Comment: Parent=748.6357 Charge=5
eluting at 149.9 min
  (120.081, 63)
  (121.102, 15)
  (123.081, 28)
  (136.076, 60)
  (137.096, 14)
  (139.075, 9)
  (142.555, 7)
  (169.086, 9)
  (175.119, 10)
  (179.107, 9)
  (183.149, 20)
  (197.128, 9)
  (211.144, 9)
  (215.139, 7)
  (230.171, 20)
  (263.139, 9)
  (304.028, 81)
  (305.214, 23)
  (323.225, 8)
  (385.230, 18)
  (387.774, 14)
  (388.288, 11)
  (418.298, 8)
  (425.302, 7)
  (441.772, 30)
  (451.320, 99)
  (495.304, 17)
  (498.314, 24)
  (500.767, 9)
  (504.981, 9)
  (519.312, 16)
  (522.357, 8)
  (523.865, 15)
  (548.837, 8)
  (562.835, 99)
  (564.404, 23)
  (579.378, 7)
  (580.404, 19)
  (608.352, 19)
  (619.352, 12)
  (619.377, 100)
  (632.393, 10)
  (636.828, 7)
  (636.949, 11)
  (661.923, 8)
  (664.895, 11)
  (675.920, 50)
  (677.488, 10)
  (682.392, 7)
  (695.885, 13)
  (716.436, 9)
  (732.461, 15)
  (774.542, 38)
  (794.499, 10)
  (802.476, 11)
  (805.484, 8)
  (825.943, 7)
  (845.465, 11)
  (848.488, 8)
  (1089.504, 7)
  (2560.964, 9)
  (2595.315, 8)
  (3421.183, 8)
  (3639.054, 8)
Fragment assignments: {"451.320": "y1 +K[TMTpro]", "564.404": "y2 +L", "677.488": "y3 +L", "774.542": "y4 +P", "387.774": "y4++", "519.312": "b2 +[TMTpro]-VD", "632.393": "b3 +I", "385.230": "b4++ +H", "441.772": "b5++ +L", "498.314": "b6++ +L", "562.835": "b7++ +E", "619.377": "b8++ +L", "675.920": "b9++ +L", "732.461": "b10++ +L", "183.149": "internal-PL-CO", "197.128": "internal-LT-H2O", "211.144": "internal-PL", "215.139": "internal-LT", "263.139": "internal-YV", "120.081": "Imm-F", "136.076": "Imm-Y", "305.214": "cleaved tag"}
Matches:
1. [TMTpro]-VDIHLLELLLYVEEFDASLLTSFPLLK[TMTpro]: 99%
Molecular formula: C166[13C]14H286N32[15N]4O48 | Calculated mass: 3738.1396 Da | Error: +0.7 ppm | Intensity explained: 59% | Cleavages seen: 13 of 26 | Neutral mass: 3738.142 Da | Order taken from the database: V1-D2, Y11-F23

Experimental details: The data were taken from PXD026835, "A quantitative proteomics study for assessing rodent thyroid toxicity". Species of origin: Rattus norvegicus. The sample: strain: Wistar (RjHan:WI), male; material: liver; fraction: 2. The digestion used trypsin. Fragmentation: HCD; instrument: Q Exactive HF.